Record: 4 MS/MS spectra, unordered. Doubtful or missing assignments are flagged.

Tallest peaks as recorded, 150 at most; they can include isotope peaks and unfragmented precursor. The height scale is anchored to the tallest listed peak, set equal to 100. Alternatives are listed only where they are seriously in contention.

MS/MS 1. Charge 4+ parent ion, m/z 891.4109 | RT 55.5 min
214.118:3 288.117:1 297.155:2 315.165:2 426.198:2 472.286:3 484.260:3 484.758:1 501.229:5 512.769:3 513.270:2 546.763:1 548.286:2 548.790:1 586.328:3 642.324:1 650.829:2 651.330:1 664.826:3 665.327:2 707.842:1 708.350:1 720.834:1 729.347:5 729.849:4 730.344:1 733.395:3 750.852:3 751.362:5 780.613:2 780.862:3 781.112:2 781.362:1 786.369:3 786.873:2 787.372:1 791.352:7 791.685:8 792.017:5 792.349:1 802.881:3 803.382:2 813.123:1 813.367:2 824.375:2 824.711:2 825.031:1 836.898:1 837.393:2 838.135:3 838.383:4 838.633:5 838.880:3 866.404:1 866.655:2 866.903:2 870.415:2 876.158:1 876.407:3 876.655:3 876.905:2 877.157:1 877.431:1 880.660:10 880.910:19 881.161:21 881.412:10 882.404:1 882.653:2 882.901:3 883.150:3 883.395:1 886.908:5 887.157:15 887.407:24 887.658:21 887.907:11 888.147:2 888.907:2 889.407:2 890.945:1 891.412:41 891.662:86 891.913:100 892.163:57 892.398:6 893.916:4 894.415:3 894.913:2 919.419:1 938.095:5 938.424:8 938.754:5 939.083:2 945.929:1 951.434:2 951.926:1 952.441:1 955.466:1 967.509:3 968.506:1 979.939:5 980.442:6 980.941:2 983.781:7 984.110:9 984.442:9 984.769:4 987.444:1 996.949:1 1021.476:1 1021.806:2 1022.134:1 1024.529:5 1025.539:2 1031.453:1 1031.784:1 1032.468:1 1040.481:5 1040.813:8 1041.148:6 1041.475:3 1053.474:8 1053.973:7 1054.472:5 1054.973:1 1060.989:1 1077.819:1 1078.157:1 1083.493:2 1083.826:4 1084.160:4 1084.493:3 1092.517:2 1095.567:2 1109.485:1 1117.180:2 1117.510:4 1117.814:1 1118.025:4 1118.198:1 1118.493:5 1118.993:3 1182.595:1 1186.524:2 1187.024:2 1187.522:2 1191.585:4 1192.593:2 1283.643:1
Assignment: [+43.0058]-GLTEGLHGFHVHEFGDNTAGC[+57.0215]TSAGPHFNPLSR
How sure: 99%
Calculated mass: 3561.6232 Da | Precursor mass error: -2.5 ppm | Explained intensity: 82% | Observed mass: 3561.614 Da
Assigned peaks:
  472.29 y4
  586.33 y5
  733.40 y6
  967.51 y8
  484.26 y8++
  1024.53 y9
  512.77 y9++
  1095.57 y10
  548.29 y10++
  1182.60 y11
  1283.64 y12
  642.32 y12++
  750.85 y14++
  786.37 y15++
  836.90 y16++
  893.92 y17++
  951.43 y18++
  979.94 y19++
  1053.47 y20++
  1186.52 y22++
  791.35 y22+++
  824.38 y23+++
  938.10 y26+++
  983.78 y27+++
  1021.48 y28+++
  1040.48 y29+++
  1083.49 y30+++
  1117.18 y31+++
  838.14 y31++++
  866.40 y32++++
  214.12 b2
  315.17 b3
  501.23 b5
  955.47 b9
  1092.52 b10
  546.76 b10++
  1191.59 b11
  664.83 b12++
  729.35 b13++
  802.88 b14++
  945.93 b17++
  297.16 b3-H2O
  426.20 b4-H2O
  987.44 b18-H2O++
  886.91 parent-H2O++++
  887.16 parent-NH3++++
  891.41 parent++++
  288.12 int. TEG
  484.76 y8++ iso1
  513.27 y9++ iso1
  548.79 y10++ iso1
  665.33 b12++ iso1
  729.85 b13++ iso1
  730.34 b13++ iso2
  786.87 y15++ iso1
  787.37 y15++ iso2
  791.69 y22+++ iso1
  792.02 y22+++ iso2
  792.35 y22+++ iso3
  803.38 b14++ iso1
  824.71 y23+++ iso1
  837.39 y16++ iso1
  838.38 y31++++ iso1
  838.63 y31++++ iso2
  838.88 y31++++ iso3
  866.66 y32++++ iso1
  866.90 y32++++ iso2
  887.41 parent-NH3++++ iso1
  887.66 parent-NH3++++ iso2
  887.91 parent-NH3++++ iso3
  891.66 parent++++ iso1
  891.91 parent++++ iso2
  892.16 parent++++ iso3
  894.42 y17++ iso1
  894.91 y17++ iso2
  938.42 y26+++ iso1
  938.75 y26+++ iso2
  939.08 y26+++ iso3
  968.51 y8 iso1
  980.44 y19++ iso1
  980.94 y19++ iso2
  984.11 y27+++ iso1
  984.44 y27+++ iso2
  984.77 y27+++ iso3
  1021.81 y28+++ iso1
  1022.13 y28+++ iso2
  1025.54 y9 iso1
  1040.81 y29+++ iso1
  1041.15 y29+++ iso2
  1041.48 y29+++ iso3
  1053.97 y20++ iso1
  1054.47 y20++ iso2
  1054.97 y20++ iso3
  1083.83 y30+++ iso1
  1084.16 y30+++ iso2
  1084.49 y30+++ iso3
  1117.51 y31+++ iso1
  1187.02 y22++ iso1
  1187.52 y22++ iso2
  1192.59 b11 iso1

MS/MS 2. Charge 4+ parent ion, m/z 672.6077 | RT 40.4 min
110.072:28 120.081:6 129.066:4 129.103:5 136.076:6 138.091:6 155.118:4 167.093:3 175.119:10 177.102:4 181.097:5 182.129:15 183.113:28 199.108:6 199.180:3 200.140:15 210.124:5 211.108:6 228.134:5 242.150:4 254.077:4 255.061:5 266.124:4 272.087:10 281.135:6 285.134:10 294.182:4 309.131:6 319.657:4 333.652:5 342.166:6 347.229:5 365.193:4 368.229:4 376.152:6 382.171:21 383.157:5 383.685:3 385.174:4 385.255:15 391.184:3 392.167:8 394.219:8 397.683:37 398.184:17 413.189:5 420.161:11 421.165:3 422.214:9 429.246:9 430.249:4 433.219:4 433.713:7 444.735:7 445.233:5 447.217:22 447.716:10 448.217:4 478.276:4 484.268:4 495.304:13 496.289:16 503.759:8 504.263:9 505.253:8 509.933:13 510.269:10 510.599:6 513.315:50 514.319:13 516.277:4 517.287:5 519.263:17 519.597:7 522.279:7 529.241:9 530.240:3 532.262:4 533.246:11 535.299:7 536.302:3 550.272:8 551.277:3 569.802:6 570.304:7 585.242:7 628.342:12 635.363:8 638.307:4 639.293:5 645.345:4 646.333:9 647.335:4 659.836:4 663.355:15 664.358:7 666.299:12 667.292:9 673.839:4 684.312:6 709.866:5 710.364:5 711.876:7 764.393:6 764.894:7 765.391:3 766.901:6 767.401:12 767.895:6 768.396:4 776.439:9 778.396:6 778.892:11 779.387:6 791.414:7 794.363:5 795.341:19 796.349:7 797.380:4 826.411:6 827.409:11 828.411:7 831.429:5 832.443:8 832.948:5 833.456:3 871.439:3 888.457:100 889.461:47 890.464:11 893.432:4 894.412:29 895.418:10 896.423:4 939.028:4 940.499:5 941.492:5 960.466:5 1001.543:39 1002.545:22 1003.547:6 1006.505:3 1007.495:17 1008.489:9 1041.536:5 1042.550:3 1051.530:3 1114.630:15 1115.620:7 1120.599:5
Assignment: QAGDFHQVIIRGGGHILPYDQPLR
How sure: 90%
Calculated mass: 2686.4092 Da | Precursor mass error: -2.8 ppm | Explained intensity: 37% | Observed mass: 2686.402 Da
Assigned peaks:
  175.12 y1
  385.26 y3
  513.32 y4
  628.34 y5
  791.41 y6
  888.46 y7
  444.74 y7++
  1001.54 y8
  1114.63 y9
  711.88 y13++
  635.36 y17+++
  368.23 y3-NH3
  495.30 y4-H2O
  496.29 y4-NH3
  871.44 y7-NH3
  709.87 b14-H2O++
  778.40 b15-H2O++
  778.89 b15-NH3++
  940.50 b18-NH3++
  309.13 int. GGGH
  365.19 int. HQV
  376.15 int. PYD
  478.28 int. HQVI
  110.07 immonium H
  120.08 immonium F
  136.08 immonium Y
  445.23 y7++ iso1
  514.32 y4 iso1
  710.36 b14-H2O++ iso1
  779.39 b15-NH3++ iso1
  889.46 y7 iso1
  890.46 y7 iso2
  1002.55 y8 iso1
  1003.55 y8 iso2

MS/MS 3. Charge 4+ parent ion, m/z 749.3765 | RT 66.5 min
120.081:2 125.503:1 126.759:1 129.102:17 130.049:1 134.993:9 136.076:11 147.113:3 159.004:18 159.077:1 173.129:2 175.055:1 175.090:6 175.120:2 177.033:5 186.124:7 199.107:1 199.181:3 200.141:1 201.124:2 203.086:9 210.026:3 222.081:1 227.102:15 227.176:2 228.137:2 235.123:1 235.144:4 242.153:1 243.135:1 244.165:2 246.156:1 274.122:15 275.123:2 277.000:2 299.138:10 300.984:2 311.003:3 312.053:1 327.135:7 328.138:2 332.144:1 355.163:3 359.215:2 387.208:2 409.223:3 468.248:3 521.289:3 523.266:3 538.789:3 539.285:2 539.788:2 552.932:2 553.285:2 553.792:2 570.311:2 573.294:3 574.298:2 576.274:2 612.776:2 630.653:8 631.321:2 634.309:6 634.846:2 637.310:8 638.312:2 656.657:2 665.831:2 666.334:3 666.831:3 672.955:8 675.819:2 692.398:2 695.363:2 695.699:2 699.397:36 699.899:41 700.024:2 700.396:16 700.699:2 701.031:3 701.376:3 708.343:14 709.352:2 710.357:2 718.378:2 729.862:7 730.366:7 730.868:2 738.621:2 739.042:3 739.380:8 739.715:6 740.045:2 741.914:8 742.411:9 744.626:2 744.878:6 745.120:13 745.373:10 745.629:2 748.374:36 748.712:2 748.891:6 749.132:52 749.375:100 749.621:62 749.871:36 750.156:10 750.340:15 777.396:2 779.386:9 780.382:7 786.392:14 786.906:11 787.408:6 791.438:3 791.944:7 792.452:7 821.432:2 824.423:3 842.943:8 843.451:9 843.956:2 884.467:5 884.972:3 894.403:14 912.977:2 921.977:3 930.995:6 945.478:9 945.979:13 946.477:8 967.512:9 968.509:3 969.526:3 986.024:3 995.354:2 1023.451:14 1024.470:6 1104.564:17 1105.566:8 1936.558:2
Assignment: TGTYRQLFHPEQLITGKEDAANNYAR with an M+1 precursor
How sure: 90%
Calculated mass: 2992.4791 Da | Explained intensity: 33% | Observed mass: 2993.477 Da (M+1 peak)
Assigned peaks:
  175.12 y1
  246.16 y2
  409.22 y3
  523.27 y4
  637.31 y5
  708.34 y6
  779.39 y7
  894.40 y8
  1023.45 y9
  576.27 y10++
  945.48 y17++
  630.65 y17+++
  159.08 b2
  967.51 b8
  1104.56 b9
  665.83 b11++
  729.86 b12++
  786.39 b13++
  842.94 b14++
  921.98 b16++
  986.02 b17++
  700.70 b18+++
  739.04 b19+++
  824.42 b22+++
  777.40 b13-H2O++
  884.47 b15-H2O++
  912.98 b16-H2O++
  744.63 parent-H2O++++
  744.88 parent-NH3++++
  749.13 parent++++
  355.16 int. PEQ
  468.25 int. PEQL
  120.08 immonium F
  136.08 immonium Y
  638.31 y5 iso1
  666.33 b11++ iso1
  666.83 b11++ iso2
  701.03 b18+++ iso1
  709.35 y6 iso1
  730.37 b12++ iso1
  730.87 b12++ iso2
  739.38 b19+++ iso1
  739.72 b19+++ iso2
  740.05 b19+++ iso3
  780.38 y7 iso1
  843.45 b14++ iso1
  843.96 b14++ iso2
  884.97 b15-H2O++ iso1
  945.98 y17++ iso1
  946.48 y17++ iso2
  968.51 b8 iso1
  1105.57 b9 iso1

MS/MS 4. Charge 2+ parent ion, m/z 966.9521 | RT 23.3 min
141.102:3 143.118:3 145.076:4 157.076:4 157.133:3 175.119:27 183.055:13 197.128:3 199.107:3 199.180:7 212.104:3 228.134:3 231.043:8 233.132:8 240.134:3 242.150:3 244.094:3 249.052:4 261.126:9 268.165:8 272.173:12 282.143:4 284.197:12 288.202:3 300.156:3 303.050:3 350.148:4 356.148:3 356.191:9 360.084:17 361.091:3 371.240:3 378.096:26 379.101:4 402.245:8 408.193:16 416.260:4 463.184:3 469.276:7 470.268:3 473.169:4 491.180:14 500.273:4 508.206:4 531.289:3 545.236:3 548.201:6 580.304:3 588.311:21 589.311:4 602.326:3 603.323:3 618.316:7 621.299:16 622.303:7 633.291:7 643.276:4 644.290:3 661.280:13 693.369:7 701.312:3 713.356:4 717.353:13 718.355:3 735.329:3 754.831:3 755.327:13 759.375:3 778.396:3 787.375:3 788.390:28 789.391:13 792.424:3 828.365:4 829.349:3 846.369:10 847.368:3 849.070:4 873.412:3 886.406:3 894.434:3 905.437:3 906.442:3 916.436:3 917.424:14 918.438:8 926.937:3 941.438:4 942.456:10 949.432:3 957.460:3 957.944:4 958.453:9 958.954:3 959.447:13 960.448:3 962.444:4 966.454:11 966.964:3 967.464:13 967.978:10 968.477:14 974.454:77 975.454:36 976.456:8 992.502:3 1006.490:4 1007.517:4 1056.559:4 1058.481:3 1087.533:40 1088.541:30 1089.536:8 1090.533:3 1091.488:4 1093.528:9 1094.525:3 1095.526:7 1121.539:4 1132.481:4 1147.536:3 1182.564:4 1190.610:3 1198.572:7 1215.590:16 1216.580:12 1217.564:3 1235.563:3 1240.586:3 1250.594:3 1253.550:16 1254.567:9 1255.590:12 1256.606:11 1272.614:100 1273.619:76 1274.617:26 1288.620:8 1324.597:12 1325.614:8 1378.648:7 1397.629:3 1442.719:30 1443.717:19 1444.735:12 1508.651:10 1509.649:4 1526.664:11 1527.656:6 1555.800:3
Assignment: [+43.0058]-C[+57.0215]SELKGQLGEAEGENLR
How sure: 80%
Also possible: C[+57.0215]SELK[+43.0058]GQLGEAEGENLR (prob. 5%)
Observed mass: 1931.890 Da
Assigned peaks (first sequence):
  175.12 y1
  288.20 y2
  402.25 y3
  531.29 y4
  588.31 y5
  717.35 y6
  788.39 y7
  917.42 y8
  974.45 y9
  1087.53 y10
  1215.59 y11
  1272.61 y12
  846.37 b7
  959.45 b8
  1255.59 y12-NH3
  643.28 b5-H2O
  828.37 b7-H2O
  829.35 b7-NH3
  941.44 b8-H2O
  957.94 parent-H2O++
  958.45 parent-NH3++
  228.13 int. NL
  242.15 int. QL
  244.09 int. EN
  282.14 int. LGE-H2O
  300.16 int. LGE
  356.19 int. GQLG
  589.31 y5 iso1
  718.36 y6 iso1
  789.39 y7 iso1
  847.37 b7 iso1
  958.95 parent-NH3++ iso1
  960.45 b8 iso1
  975.45 y9 iso1
  976.46 y9 iso2
  1088.54 y10 iso1
  1089.54 y10 iso2
  1090.53 y10 iso3
  1273.62 y12 iso1
  1274.62 y12 iso2

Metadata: The specimen is from Homo sapiens. The proteins underwent trypsin digestion. Tandem mass spectra were obtained by HCD.